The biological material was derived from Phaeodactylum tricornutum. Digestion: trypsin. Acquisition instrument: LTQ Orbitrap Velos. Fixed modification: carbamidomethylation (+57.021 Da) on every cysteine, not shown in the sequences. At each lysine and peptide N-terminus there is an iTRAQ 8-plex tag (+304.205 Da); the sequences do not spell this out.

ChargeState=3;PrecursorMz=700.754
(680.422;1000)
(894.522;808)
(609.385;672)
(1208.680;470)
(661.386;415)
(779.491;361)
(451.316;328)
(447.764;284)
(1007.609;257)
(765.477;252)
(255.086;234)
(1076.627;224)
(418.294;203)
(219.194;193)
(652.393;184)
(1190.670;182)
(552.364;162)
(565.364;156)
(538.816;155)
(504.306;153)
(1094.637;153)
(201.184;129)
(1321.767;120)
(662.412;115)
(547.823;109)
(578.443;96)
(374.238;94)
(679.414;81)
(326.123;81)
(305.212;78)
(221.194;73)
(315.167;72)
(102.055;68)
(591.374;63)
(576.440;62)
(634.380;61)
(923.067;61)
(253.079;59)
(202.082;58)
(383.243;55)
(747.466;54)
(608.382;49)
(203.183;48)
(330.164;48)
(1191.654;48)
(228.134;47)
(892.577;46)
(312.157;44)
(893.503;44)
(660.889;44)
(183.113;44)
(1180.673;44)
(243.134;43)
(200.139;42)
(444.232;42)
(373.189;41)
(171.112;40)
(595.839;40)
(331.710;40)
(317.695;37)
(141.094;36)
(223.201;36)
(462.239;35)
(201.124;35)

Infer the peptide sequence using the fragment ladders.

Since the precursor at m/z 700.754 has charge 3+, its neutral mass is 2099.240 Da.

Starting from water plus a proton (19.018), the y series reads from the C-terminus:
y1 451.316: +432.298 = K(+304.21)
y2 552.364: +101.048 = T
y3 609.385: +57.021 = G
y4 680.422: +71.037 = A
y5 779.491: +99.069 = V
y6 892.577: +113.086 = L/I
MH+ exceeds the last y ion by 1207.67, corresponding to a gap, left open

b-ion series, N-terminus onward, starting at 1.007 (a proton):
b1 418.294: +417.287 = L/I with the terminal +304.21
b2 565.364: +147.070 = F
b3 652.393: +87.029 = S
b4 765.477: +113.084 = L/I
b5 894.522: +129.045 = E
b6 1007.609: +113.087 = L/I
b7 1094.637: +87.028 = S
b8 1208.680: +114.043 = N
b9 1321.767: +113.087 = L/I

LFSLELSNLVAGTK matches; calculated mass 2099.245 Da. The masses do not tell L from I, so that choice is not read from the ladders.

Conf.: almost certain
What each peak is:
102.06	Imm-E
171.11	internal-VA
183.11	internal-SL-H2O
200.14	internal-NL-CO
201.12	internal-SL
202.08	internal-SN
228.13	internal-NL
243.13	internal-LE
305.21	whole tag
312.16	internal-SLE-H2O
315.17	internal-LSN
330.16	internal-SLE
331.71	y4-H2O²⁺
418.29	b1
451.32	y1
538.82	y8-NH3²⁺
552.36	y2
565.36	b2
591.37	y3-H2O
609.39	y3
634.38	b3-H2O
652.39	b3
662.41	y4-H2O
680.42	y4
747.47	b4-H2O
765.48	b4
779.49	y5
892.58	y6
894.52	b5
1007.61	b6
1076.63	b7-H2O
1094.64	b7
1190.67	b8-H2O
1191.65	b8-NH3
1208.68	b8
1321.77	b9